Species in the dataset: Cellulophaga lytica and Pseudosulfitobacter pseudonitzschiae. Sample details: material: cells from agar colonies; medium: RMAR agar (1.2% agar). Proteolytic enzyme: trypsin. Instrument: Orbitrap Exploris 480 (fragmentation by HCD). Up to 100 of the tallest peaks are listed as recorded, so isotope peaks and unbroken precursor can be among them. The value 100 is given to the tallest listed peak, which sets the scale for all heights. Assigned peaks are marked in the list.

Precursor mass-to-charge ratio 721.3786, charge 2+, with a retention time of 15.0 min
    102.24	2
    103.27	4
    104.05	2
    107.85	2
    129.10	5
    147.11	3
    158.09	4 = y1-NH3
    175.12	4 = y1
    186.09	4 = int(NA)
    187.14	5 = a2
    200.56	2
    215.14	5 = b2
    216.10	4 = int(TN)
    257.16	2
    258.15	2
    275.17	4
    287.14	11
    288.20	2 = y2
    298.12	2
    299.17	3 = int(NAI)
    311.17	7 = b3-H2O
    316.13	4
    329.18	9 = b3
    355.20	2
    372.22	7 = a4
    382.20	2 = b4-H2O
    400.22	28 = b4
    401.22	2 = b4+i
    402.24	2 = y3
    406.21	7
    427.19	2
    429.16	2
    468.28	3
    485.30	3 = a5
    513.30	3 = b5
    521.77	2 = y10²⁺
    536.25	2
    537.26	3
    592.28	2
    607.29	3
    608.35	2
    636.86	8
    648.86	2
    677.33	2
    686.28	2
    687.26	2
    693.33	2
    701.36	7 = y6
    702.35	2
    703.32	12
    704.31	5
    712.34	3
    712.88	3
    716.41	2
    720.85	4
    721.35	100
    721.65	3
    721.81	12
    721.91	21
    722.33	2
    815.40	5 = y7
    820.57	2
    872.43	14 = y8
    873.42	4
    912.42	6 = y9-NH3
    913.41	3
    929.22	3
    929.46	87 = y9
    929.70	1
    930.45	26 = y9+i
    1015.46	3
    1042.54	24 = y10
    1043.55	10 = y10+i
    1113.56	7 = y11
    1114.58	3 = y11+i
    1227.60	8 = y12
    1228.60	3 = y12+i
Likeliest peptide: ITNAIGGNGQNNIR (confidence 0.99)
PTMs: none
Chemical formula: C58H100N22O21
Monoisotopic mass: 1440.7433 Da
Error: -0.5 ppm
Explained intensity: 52%
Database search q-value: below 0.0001
Species: Cellulophaga lytica
Order not shown by the fragments: I1-T2, G9-N11